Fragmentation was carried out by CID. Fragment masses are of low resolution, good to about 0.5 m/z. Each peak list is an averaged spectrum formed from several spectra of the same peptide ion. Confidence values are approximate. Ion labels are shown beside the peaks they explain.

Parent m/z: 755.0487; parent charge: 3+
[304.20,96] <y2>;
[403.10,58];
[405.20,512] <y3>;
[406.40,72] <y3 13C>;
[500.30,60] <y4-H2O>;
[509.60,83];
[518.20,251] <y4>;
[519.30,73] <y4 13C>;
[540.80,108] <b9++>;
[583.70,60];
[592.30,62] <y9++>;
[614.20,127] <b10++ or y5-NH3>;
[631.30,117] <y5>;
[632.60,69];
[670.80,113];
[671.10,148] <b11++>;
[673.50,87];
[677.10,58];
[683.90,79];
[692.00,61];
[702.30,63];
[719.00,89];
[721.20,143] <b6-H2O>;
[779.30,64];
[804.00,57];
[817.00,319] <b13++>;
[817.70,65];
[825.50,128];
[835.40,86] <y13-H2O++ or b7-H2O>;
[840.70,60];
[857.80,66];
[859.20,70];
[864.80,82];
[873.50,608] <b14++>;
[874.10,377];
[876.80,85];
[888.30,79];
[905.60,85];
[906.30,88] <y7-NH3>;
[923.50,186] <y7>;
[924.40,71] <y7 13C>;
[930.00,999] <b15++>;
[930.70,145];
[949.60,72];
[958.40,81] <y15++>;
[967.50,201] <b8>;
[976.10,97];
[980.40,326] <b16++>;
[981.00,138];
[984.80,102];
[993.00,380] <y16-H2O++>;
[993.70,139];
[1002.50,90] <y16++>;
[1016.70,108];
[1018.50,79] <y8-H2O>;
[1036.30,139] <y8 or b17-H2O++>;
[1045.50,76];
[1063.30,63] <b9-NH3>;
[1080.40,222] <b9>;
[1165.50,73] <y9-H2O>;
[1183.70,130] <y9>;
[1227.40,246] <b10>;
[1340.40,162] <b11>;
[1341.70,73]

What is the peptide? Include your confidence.
  M(+15.99)LSLDYNNIFIYELLTER	0.99

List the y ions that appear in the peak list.
y2, y3, y4, y5, y7, y9, y15 and y16.